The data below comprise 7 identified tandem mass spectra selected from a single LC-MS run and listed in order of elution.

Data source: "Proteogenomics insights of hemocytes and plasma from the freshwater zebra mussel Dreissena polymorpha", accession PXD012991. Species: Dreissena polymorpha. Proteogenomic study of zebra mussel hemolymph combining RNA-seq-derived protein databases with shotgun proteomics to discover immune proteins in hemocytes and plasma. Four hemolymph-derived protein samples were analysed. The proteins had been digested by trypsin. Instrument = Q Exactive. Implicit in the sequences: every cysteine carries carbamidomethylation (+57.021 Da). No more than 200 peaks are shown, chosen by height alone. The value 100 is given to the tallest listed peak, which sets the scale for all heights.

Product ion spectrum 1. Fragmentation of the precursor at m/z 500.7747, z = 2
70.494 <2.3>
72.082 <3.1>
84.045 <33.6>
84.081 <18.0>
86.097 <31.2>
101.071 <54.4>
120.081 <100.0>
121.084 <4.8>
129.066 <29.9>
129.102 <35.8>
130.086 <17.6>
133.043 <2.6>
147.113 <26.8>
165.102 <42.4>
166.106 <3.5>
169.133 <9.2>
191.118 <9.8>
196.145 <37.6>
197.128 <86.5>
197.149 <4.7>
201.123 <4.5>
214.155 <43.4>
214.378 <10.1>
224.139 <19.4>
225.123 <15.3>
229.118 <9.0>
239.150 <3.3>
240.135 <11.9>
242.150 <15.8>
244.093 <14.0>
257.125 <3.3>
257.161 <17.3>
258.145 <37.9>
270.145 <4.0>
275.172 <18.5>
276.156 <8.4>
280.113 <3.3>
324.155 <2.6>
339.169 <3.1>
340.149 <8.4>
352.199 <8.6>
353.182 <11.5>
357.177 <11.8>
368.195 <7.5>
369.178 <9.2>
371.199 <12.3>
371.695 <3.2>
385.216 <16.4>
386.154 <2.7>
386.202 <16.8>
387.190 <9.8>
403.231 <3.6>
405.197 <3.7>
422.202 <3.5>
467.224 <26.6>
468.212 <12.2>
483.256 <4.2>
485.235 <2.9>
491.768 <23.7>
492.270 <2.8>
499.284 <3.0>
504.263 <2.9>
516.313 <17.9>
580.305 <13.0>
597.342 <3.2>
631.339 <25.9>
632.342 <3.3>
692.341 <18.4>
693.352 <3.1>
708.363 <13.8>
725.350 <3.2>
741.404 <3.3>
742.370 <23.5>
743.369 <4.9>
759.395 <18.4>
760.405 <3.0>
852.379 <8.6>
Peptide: QIQDLQQK
Reliability: 99%
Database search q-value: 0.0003
Neutral mass: 999.535 Da
Peaks accounted for: 84.05 imm. Q-NH3, 84.08 imm. K-NH3, 86.10 imm. L/I, 101.07 a1, 129.10 y1-H2O, 130.09 y1-NH3, 147.11 y1, 201.12 int. DL-CO, 214.16 a2, 224.14 b2-H2O, 225.12 b2-NH3, 229.12 int. DL, 242.15 b2, 244.09 int. QD, 257.13 int. QQ, 257.16 y2-H2O, 258.15 y2-NH3, 275.17 y2, 352.20 b3-H2O, 353.18 b3-NH3, 357.18 int. IQD, 371.20 y6-H2O++, 385.22 y3-H2O, 386.20 y3-NH3, 403.23 y3, 467.22 b4-H2O, 468.21 b4-NH3, 485.24 b4, 491.77 precursor-H2O++, 492.27 precursor-H2O++ isotope, 516.31 y4, 580.31 b5-H2O, 631.34 y5, 632.34 y5 isotope, 708.36 b6-H2O, 742.37 y6-NH3, 743.37 y6-NH3 isotope, 759.40 y6, 760.41 y6 isotope

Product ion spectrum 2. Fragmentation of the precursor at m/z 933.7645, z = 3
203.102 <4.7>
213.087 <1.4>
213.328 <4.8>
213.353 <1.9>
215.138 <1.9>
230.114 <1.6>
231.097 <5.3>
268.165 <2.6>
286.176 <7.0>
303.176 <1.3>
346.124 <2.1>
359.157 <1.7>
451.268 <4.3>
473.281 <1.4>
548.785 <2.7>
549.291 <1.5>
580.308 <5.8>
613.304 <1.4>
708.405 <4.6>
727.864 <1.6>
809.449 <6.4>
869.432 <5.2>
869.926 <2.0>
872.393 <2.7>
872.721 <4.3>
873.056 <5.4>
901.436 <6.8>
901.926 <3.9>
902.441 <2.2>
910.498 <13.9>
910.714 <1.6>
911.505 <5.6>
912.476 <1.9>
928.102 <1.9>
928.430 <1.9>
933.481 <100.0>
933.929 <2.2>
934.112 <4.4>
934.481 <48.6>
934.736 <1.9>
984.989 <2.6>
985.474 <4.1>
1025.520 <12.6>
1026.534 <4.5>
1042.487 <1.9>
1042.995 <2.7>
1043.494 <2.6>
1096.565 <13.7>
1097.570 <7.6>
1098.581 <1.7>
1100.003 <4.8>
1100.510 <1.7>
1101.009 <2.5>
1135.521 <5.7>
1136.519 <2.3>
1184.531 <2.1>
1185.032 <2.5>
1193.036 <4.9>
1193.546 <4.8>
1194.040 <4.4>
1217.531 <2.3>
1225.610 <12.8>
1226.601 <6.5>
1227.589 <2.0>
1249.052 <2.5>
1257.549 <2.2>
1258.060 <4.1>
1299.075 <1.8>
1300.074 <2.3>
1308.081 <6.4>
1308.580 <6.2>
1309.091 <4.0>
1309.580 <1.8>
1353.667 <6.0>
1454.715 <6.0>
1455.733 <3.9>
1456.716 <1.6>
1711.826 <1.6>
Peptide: ALTEDADDKEEQTQEADTTKELYR
Reliability: 99%
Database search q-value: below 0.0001
Organism: Dreissena polymorpha
Neutral mass: 2798.272 Da
Peaks accounted for: 203.10 int. TT, 213.09 int. TE-H2O, 215.14 int. LT, 230.11 int. QT, 231.10 int. TE, 268.17 b3-H2O, 286.18 b3, 346.12 int. TED, 359.16 int. DDK, 451.27 y3, 548.79 y9++, 549.29 y9++ isotope, 580.31 y4, 613.30 y10++, 708.41 y5, 727.86 y12++, 809.45 y6, 872.39 y22+++, 872.72 y22+++ isotope, 873.06 y22+++ 2nd isotope, 910.50 y7, 911.51 y7 isotope, 928.10 precursor-NH3+++, 928.43 precursor-NH3+++ isotope, 984.99 y16++, 1025.52 y8, 1042.49 y17++, 1043.00 y17++ isotope, 1043.49 y17++ 2nd isotope, 1096.57 y9, 1097.57 y9 isotope, 1098.58 y9 2nd isotope, 1100.00 y18++, 1100.51 y18++ isotope, 1101.01 y18++ 2nd isotope, 1135.52 y19++, 1184.53 y20-NH3++, 1185.03 y20-NH3++ isotope, 1193.04 y20++, 1193.55 y20++ isotope, 1194.04 y20++ 2nd isotope, 1217.53 b11, 1225.61 y10, 1249.05 y21-NH3++, 1257.55 y21++, 1258.06 y21++ isotope, 1299.08 y22-H2O++, 1308.08 y22++, 1308.58 y22++ isotope, 1309.09 y22++ 2nd isotope, 1353.67 y11, 1454.72 y12, 1711.83 y14

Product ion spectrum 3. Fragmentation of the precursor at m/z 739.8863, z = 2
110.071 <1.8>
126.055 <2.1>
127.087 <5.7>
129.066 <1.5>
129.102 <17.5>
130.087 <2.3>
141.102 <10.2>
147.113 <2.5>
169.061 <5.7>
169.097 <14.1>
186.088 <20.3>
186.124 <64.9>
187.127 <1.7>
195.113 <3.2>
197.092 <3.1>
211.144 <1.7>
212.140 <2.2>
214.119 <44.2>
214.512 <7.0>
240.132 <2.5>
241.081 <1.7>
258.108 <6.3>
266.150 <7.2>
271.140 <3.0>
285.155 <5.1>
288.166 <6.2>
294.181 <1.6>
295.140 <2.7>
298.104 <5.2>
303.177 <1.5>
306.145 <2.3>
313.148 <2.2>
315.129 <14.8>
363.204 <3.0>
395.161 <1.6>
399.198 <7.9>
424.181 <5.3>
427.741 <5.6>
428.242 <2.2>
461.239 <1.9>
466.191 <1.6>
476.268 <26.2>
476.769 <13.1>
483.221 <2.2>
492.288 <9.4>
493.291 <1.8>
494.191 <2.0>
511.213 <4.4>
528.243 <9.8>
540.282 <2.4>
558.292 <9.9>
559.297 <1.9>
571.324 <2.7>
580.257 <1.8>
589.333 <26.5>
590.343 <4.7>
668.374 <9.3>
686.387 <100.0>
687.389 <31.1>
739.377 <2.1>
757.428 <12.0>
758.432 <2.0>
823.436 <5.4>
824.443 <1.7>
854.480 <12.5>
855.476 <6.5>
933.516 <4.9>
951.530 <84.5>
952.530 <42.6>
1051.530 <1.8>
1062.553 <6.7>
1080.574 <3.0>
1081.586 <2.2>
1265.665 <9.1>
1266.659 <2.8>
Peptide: NVGQEPPAPPPTFK
Reliability: 99%
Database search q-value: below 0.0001
Organism: Dreissena polymorpha
Neutral mass: 1477.758 Da
Peaks accounted for: 129.10 y1-H2O, 130.09 y1-NH3, 141.10 int. PA-CO, 147.11 y1, 169.10 int. PA, 186.09 int. GQ, 186.12 a2, 187.13 a2 isotope, 195.11 int. PP, 197.09 b2-NH3, 214.12 b2, 258.11 int. QE, 266.15 int. PPA, 271.14 b3, 285.16 int. VGQ, 294.18 y2, 315.13 int. GQE, 363.20 int. PPAP, 399.20 b4, 427.74 y8++, 428.24 y8++ isotope, 476.27 y9++, 476.77 y9++ isotope, 492.29 y4, 493.29 y4 isotope, 511.21 b5-NH3, 528.24 b5, 540.28 int. PPPTF, 571.32 y5-H2O, 589.33 y5, 668.37 y6-H2O, 686.39 y6, 687.39 y6 isotope, 757.43 y7, 758.43 y7 isotope, 854.48 y8, 855.48 y8 isotope, 933.52 y9-H2O, 951.53 y9, 952.53 y9 isotope, 1062.55 y10-H2O, 1080.57 y10, 1081.59 y10 isotope, 1265.67 y12, 1266.66 y12 isotope

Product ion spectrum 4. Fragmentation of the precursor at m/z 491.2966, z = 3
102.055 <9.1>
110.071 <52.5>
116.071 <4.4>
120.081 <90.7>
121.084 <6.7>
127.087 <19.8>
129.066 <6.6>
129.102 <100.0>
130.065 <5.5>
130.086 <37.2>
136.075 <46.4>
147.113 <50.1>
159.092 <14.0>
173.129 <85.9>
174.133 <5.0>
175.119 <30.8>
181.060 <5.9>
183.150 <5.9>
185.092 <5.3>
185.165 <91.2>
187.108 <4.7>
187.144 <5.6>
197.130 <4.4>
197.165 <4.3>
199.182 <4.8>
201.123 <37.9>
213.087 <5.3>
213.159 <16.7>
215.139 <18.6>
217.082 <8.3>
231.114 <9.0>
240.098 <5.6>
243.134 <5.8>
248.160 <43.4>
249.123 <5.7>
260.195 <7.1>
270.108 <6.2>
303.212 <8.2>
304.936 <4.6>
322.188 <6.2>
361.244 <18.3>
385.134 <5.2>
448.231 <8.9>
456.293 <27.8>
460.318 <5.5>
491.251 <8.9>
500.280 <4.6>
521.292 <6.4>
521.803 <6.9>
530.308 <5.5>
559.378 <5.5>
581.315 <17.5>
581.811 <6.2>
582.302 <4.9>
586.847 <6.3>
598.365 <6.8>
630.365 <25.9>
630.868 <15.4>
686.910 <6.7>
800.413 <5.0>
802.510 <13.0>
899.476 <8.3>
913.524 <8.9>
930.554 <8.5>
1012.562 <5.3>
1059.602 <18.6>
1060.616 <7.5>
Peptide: VLSLEQDKVVLTK
Reliability: 99%
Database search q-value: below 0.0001
Organism: Dreissena polymorpha
Neutral mass: 1470.868 Da
Peaks accounted for: 102.06 imm. E, 116.07 y2-NH3++, 129.10 y1-H2O, 130.09 y1-NH3, 147.11 y1, 185.17 a2, 213.16 b2, 248.16 y2, 361.24 y3, 460.32 y4, 521.29 y9-H2O++, 521.80 y9-NH3++, 530.31 y9++, 559.38 y5, 586.85 y10++, 630.37 y11++, 630.87 y11++ isotope, 686.91 y12++, 802.51 y7, 913.52 y8-NH3, 930.55 y8, 1012.56 b9, 1059.60 y9

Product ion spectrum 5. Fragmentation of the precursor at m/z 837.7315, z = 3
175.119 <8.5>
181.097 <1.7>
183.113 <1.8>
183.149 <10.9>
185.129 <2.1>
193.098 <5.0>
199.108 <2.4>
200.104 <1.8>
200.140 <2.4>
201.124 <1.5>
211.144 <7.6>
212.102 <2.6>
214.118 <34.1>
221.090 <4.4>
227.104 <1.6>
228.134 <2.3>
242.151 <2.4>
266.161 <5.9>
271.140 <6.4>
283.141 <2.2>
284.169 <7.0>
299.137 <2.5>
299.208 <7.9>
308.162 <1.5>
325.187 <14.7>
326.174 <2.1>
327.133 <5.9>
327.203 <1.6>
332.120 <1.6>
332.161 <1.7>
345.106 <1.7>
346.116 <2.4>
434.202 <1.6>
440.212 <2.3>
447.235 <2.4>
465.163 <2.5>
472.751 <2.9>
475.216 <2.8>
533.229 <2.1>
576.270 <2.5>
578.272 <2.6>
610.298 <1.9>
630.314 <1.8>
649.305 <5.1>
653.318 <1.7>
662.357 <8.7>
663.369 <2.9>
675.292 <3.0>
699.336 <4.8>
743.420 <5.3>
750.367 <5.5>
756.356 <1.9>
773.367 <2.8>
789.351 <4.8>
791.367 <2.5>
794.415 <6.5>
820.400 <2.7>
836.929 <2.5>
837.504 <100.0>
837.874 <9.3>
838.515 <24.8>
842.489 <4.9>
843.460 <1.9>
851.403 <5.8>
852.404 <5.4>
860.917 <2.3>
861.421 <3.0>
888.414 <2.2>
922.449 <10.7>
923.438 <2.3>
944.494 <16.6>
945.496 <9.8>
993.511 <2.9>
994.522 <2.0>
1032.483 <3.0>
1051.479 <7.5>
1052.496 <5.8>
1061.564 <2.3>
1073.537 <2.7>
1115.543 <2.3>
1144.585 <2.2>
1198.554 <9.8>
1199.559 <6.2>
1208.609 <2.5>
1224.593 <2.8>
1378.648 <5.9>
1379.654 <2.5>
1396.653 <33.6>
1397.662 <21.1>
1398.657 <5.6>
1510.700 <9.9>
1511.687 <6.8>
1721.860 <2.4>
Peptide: AAAIGYEDPINPTFEATTAMYHK
Reliability: 99%
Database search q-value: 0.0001
Organism: Dreissena polymorpha
Neutral mass: 2510.173 Da
Peaks accounted for: 214.12 b3, 242.15 int. AIG, 266.16 y2-H2O, 284.17 y2, 299.21 a4, 325.19 int. PIN, 326.17 int. DPI, 327.20 b4, 440.21 int. DPIN, 447.24 y3, 465.16 int. GYED, 475.22 int. PTFE, 578.27 y4, 649.31 y5, 750.37 y6, 791.37 b8, 851.40 y7, 852.40 y7 isotope, 860.92 y15++, 861.42 y15++ isotope, 888.41 b9, 922.45 y8, 1051.48 y9, 1115.54 b11, 1198.55 y10, 1199.56 y10 isotope, 1378.65 y12-H2O, 1379.65 y12-H2O isotope, 1396.65 y12, 1397.66 y12 isotope, 1398.66 y12 2nd isotope, 1510.70 y13

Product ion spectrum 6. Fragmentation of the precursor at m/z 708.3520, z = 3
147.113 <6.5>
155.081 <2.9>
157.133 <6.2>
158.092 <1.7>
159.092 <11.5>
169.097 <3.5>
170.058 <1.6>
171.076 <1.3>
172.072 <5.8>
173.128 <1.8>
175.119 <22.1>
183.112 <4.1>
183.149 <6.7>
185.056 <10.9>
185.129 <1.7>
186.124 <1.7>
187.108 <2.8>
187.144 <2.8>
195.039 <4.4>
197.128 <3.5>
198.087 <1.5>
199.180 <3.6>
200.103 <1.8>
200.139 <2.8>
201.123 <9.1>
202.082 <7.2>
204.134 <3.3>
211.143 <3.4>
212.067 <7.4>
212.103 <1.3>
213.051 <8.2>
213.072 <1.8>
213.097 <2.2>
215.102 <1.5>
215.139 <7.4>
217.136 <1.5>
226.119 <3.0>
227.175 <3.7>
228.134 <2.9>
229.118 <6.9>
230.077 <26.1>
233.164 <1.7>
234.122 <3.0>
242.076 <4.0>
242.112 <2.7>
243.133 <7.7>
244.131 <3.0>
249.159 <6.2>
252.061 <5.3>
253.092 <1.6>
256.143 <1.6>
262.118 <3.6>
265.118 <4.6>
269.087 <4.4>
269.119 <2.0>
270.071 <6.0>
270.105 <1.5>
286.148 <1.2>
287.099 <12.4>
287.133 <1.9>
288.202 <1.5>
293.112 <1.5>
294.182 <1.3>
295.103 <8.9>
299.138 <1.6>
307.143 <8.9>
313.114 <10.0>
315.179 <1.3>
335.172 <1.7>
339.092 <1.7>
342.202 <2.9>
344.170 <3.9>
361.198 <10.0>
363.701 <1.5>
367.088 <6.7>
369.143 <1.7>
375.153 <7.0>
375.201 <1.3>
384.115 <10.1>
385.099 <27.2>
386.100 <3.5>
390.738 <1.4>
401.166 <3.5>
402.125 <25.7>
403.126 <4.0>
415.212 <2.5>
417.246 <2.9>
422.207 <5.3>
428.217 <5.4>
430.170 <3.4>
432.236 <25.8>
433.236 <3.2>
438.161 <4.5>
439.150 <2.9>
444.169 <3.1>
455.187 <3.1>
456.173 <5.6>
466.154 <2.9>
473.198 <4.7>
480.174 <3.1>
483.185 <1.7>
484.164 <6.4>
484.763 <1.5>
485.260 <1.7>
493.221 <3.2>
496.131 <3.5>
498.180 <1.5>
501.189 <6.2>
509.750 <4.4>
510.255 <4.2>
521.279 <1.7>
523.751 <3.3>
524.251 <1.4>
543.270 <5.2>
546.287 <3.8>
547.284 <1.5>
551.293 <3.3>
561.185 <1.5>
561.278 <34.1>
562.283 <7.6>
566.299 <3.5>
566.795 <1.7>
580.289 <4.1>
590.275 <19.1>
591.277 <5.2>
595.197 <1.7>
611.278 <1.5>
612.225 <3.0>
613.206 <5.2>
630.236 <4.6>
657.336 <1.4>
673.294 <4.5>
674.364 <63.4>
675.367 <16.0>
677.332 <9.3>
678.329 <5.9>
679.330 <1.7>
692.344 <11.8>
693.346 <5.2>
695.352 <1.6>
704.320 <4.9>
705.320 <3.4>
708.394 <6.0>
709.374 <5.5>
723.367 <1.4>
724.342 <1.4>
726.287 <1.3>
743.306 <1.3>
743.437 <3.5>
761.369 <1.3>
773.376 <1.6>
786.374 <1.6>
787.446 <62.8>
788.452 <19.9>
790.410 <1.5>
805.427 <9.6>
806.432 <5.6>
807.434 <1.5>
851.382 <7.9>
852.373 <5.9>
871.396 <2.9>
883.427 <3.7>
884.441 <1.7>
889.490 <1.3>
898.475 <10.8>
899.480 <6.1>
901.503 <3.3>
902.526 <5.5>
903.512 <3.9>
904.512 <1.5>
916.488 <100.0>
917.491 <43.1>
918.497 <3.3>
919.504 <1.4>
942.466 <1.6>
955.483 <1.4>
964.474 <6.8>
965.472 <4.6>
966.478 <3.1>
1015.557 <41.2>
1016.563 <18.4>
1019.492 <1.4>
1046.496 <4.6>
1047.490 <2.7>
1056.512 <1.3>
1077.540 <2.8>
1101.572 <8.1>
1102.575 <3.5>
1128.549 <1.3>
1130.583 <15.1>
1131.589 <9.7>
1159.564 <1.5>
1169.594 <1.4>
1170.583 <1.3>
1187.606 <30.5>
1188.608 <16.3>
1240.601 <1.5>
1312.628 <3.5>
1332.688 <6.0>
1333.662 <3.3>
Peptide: YEHKDPIYILFNPWCK
Reliability: 90%
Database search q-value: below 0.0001
Organism: Dreissena polymorpha
Neutral mass: 2122.034 Da
Peaks accounted for: 147.11 y1, 159.09 imm. W, 265.12 a2, 287.13 y4-NH3++, 293.11 b2, 307.14 y2, 430.17 b3, 493.22 y3, 523.75 b8++, 524.25 b8++ isotope, 580.29 b9++, 590.28 y4, 591.28 y4 isotope, 673.29 b5, 704.32 y5, 705.32 y5 isotope, 851.38 y6, 883.43 b7, 964.47 y7, 965.47 y7 isotope, 966.48 y7 2nd isotope, 1046.50 b8, 1047.49 b8 isotope, 1077.54 y8, 1131.59 a9, 1159.56 b9, 1240.60 y9
Looks chimeric with: DNGDVEIIEAWR (2+, m/z 708.84): 175.12 y1, 230.08 b2, 287.10 b3, 361.20 y2, 402.13 b4, 432.24 y3, 561.28 y4, 630.24 b6, 674.36 y5, 787.45 y6, 916.49 y7, 1015.56 y8, 1130.58 y9, 1187.61 y10

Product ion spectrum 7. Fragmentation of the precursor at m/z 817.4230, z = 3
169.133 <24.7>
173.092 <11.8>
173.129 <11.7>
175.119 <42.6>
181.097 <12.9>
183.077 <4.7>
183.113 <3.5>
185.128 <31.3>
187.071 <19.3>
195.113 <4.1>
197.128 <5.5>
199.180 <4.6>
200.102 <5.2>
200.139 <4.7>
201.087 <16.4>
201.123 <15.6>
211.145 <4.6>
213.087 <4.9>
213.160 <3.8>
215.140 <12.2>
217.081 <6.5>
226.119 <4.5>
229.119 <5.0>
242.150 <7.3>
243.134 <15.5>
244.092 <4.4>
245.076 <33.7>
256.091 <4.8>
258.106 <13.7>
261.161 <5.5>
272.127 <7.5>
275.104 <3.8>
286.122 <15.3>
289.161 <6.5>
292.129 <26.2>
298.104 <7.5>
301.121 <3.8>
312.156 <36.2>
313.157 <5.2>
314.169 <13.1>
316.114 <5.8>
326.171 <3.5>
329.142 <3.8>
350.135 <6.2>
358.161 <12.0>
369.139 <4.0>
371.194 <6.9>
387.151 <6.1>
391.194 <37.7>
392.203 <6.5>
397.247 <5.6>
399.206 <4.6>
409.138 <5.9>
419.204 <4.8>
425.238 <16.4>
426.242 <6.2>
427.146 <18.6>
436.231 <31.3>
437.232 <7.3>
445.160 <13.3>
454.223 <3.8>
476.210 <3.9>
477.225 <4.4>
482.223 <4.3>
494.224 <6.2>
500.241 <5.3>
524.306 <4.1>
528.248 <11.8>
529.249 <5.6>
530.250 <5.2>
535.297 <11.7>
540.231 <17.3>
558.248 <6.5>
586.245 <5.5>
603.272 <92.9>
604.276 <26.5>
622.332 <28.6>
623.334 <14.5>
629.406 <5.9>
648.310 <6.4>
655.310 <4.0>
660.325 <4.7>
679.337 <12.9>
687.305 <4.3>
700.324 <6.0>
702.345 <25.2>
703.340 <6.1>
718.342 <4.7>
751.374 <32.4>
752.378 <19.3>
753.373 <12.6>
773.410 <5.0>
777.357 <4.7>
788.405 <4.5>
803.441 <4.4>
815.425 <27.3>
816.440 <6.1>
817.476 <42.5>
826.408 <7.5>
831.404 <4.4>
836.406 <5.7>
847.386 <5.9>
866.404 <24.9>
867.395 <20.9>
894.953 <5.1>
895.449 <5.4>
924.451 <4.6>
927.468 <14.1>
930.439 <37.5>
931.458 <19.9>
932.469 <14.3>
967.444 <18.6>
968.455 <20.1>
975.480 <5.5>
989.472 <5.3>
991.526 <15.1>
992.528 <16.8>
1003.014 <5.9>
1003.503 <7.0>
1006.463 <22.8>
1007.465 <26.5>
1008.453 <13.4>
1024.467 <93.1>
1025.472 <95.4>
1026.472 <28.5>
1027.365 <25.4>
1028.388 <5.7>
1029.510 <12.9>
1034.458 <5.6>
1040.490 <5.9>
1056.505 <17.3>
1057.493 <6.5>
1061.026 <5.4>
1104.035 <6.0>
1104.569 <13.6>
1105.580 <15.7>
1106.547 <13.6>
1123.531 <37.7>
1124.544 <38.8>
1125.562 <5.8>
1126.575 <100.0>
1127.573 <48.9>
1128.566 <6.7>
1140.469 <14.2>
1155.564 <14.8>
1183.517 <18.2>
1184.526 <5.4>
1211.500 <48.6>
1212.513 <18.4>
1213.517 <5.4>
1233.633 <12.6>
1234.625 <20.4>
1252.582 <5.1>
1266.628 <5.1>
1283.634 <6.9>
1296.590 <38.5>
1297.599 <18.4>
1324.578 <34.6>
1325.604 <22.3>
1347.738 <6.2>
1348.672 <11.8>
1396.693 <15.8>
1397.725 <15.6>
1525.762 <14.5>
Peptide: IAEAADILQELQVETFGSMEKK
Reliability: 90%
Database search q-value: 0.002
Organism: Dreissena polymorpha
Neutral mass: 2449.247 Da
Peaks accounted for: 185.13 b2, 314.17 b3, 535.30 y4, 622.33 y5, 623.33 y5 isotope, 679.34 y6, 826.41 y7, 927.47 y8, 1056.51 y9, 1124.54 y20-H2O++, 1155.56 y10, 1266.63 y11-NH3, 1283.63 y11, 1396.69 y12, 1525.76 y13
Looks chimeric with: EADELFAAGEYQVGTDESVFNR (3+, m/z 816.37): 175.12 y1, 201.09 b2, 289.16 y2, 316.11 b3, 436.23 y3, 445.16 b4, 751.37 y6, 847.39 b8, 866.40 y7, 967.44 y8, 1024.47 y9, 1123.53 y10, 1324.58 b12